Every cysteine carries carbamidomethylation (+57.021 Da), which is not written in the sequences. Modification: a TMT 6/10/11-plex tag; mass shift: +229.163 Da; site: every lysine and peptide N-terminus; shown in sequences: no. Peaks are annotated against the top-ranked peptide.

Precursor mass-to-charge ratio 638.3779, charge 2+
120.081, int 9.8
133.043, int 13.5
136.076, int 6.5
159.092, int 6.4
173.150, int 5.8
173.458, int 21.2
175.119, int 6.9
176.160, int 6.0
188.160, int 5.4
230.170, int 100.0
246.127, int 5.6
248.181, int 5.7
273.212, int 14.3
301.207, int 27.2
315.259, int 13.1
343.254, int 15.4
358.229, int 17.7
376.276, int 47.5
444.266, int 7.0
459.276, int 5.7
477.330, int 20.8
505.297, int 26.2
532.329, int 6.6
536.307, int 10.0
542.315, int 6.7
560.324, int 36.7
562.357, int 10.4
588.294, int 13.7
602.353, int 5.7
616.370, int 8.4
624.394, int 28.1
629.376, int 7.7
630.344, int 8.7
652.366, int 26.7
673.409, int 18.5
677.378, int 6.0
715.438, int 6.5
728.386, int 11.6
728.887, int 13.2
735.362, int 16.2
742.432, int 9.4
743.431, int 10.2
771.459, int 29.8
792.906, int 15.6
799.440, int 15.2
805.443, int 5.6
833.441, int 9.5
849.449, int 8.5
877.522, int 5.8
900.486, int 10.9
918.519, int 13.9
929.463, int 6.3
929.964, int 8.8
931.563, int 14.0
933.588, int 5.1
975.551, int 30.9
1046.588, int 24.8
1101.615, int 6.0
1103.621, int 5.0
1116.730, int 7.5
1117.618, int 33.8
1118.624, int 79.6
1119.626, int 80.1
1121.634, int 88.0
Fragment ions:
376.28,y1 +K
624.39,y3 +FT
771.46,y4 +F
975.55,y6 +GF
301.21,b1 +A
358.23,b2 +G
505.30,b3 +F
652.37,b4 +F
799.44,b5 +F
900.49,b6 +T
273.21,a1
629.38,precursor-H2O++
120.08,F immonium
230.17,tag ion
Ranking:
  AGFFFTK (0.99)
Precursor error: -1.3 ppm | Intensity explained: 34% | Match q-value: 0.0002 | Protein match: Regulator of G-protein signaling 22 (RGS22, Q8NE09) | Residues: 674-680 | Species: Homo sapiens | Observed mass: 1274.741 Da

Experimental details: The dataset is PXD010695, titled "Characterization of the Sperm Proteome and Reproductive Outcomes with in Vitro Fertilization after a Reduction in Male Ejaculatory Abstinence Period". Organism(s): Homo sapiens. Conditions of this sample: material: sperm from semen; clinical group: normal. Protein cleavage by trypsin. Peptides were fragmented with HCD and the spectra were recorded on Orbitrap Fusion.